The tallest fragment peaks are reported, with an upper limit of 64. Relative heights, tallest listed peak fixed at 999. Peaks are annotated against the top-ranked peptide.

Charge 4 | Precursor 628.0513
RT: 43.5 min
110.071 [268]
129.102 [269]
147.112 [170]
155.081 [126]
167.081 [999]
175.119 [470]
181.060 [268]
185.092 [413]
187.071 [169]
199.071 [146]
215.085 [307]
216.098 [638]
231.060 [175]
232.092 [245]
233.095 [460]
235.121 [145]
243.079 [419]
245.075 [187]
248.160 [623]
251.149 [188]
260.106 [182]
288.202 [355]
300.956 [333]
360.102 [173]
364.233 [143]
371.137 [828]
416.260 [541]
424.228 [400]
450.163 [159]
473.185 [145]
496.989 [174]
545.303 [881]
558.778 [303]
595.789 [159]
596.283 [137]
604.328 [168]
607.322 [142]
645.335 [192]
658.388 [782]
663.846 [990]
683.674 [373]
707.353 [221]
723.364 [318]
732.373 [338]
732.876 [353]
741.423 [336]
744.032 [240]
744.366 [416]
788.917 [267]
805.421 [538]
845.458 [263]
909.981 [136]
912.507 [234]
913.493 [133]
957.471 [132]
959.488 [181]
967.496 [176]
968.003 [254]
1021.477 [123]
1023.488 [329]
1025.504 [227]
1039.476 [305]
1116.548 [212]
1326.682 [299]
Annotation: immonium H = 110.07, y1-H2O = 129.10, y1 = 147.11, a2 = 233.10, b2-H2O = 243.08, y2 = 248.16, DDE internal = 360.10, LLH internal = 364.23, b3-H2O = 371.14, y7^2+ = 424.23, DDEL internal = 473.19, y10^2+ = 558.78, y5 = 604.33, y17^3+ = 645.34, y12^2+ = 663.85, y18^3+ = 683.67, y19^3+ = 707.35, y13-H2O^2+ = 723.36, y13^2+ = 732.37, y13^2+ isotope = 732.88, y14^2+ = 788.92, y15^2+ = 845.46, y16^2+ = 909.98, y17^2+ = 967.50, y17^2+ isotope = 968.00, y10 = 1116.55, y12 = 1326.68
Match: EMQADDELLHPLGPDDKNIETK via the M+1 peak
Estimated probability: 90%
Modifications: none
Theoretical neutral mass: 2507.1850 Da
Cleavages seen: 13 of 21
Source protein: Serine/threonine-protein kinase RIO2 (RIOK2, Q9BVS4)
Protein positions: 308-329
Species: Homo sapiens
Precursor neutral mass: 2508.176 Da (M+1 peak)
Residues the ladder does not order: E1-Q3, P11-L12, G13-D15, D16-K17, N18-E20

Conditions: This sample is of Homo sapiens origin. Protease for the digest: trypsin. Fragmentation by HCD.